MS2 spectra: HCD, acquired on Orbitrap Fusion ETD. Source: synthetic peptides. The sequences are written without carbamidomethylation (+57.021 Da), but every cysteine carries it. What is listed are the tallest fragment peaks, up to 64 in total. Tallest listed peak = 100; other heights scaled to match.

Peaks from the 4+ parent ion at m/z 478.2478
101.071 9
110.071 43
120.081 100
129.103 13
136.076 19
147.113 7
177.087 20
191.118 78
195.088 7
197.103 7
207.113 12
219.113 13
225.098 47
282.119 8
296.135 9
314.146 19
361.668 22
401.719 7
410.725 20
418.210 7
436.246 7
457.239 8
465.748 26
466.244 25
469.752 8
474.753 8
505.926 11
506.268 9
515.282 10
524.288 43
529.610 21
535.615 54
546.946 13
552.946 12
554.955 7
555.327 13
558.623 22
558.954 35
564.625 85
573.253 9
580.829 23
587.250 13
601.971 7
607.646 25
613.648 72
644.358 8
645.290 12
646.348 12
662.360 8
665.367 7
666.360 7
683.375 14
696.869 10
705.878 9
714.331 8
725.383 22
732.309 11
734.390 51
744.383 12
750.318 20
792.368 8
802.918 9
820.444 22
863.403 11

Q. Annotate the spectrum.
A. y2 177.087 | y3 314.146 | y5 555.327 | y6 683.375 | y7 820.444 | y7^2 410.725 | y8^2 474.753 | y9^2 524.288 | y10^2 580.829 | y11^2 662.360 | y12^2 705.878 | y13^2 734.390 | y14^2 802.918 | y14^3 535.615 | y15^3 564.625 | y16^3 613.648 | b2 219.113 | b6 587.250 | b7 750.318 | b8 863.403 | y3-H2O 296.135 | y6-H2O 665.367 | y6-NH3 666.360 | y7-H2O^2 401.719 | y8-H2O^2 465.748 | y8-NH3^2 466.244 | y9-H2O^2 515.282 | y12-H2O^2 696.869 | y13-H2O^2 725.383 | b7-H2O 732.309 | a2 191.118 | internal HG 195.088 | internal SH-CO 197.103 | internal SH 225.098 | internal SHG 282.119 | immonium Q 101.071 | immonium H 110.071 | immonium F 120.081 | immonium Y 136.076

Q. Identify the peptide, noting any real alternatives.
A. AFSHGSYLVQHQKIHTG, 99%